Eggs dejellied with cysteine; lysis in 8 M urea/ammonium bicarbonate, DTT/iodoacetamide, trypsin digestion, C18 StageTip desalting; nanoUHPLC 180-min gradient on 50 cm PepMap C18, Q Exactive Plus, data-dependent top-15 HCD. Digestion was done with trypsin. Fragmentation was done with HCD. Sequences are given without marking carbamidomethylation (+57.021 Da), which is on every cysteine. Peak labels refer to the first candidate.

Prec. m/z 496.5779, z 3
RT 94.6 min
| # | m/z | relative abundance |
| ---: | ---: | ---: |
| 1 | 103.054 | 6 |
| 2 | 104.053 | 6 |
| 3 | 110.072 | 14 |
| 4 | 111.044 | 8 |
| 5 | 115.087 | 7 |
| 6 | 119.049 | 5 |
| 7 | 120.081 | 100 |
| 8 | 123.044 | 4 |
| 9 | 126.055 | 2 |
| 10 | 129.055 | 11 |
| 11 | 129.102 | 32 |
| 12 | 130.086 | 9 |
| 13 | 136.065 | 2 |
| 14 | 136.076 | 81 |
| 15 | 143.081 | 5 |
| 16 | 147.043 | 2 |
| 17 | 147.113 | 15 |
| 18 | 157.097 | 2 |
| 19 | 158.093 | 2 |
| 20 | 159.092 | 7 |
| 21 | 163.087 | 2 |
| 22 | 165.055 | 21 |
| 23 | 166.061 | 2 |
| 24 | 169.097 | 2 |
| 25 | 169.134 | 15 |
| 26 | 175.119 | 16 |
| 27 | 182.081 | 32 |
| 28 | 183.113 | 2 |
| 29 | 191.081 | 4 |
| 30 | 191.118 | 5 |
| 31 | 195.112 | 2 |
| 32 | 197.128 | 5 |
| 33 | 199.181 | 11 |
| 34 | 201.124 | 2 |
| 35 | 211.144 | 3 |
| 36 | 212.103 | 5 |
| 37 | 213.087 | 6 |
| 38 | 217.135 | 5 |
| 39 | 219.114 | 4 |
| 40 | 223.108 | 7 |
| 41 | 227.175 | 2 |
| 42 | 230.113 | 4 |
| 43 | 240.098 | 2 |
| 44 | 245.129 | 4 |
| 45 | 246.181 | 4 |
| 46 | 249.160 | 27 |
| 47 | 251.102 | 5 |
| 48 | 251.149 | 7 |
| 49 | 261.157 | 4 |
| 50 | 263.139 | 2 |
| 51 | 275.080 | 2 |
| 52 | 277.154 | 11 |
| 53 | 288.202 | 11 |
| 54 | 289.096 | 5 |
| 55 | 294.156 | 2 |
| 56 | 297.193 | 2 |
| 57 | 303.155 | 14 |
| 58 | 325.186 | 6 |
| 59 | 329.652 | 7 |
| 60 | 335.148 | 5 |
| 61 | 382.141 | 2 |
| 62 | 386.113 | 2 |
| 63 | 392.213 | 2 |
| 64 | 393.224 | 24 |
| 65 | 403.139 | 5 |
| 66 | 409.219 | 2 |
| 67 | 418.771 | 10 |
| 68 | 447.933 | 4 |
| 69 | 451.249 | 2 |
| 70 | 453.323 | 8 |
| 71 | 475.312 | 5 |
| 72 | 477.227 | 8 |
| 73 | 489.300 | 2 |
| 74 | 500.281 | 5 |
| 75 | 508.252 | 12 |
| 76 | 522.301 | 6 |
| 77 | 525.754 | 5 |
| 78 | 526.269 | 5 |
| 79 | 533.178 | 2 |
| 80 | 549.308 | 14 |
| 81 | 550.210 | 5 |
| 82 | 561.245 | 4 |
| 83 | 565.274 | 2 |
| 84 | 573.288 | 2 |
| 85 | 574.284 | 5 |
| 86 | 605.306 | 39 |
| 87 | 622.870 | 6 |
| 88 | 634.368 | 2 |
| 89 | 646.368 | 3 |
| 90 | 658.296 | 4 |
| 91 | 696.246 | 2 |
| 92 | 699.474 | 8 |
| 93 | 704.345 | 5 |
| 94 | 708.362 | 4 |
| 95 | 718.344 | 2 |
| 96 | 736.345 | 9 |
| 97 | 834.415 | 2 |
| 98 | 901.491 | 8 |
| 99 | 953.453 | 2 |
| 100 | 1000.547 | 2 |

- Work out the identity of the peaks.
  175.119 y1 +R; 393.224 y3 +FA; 508.252 y4 +D; 605.306 y5 +P; 303.155 y5^2; 573.288 b5; 736.345 b6 +Y; 158.093 y1-NH3; 718.344 b6-H2O; 120.081 imm. F; 136.076 imm. Y

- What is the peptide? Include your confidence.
  SKIEDYFPDFAR
ID confidence: 98%

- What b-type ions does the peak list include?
  b5 and b6.

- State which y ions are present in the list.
  y1, y3, y4 and y5.

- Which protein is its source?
  Guanine nucleotide-binding protein G(s) subunit alpha (NEMVEDRAFT_v1g158666, A7RHA6), residues 292 to 303 (not unique: other genes encoding it, 1).

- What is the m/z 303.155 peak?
  What appears at m/z 303.155 is y5^2, namely the last 5 residues (PDFAR), charge 2+.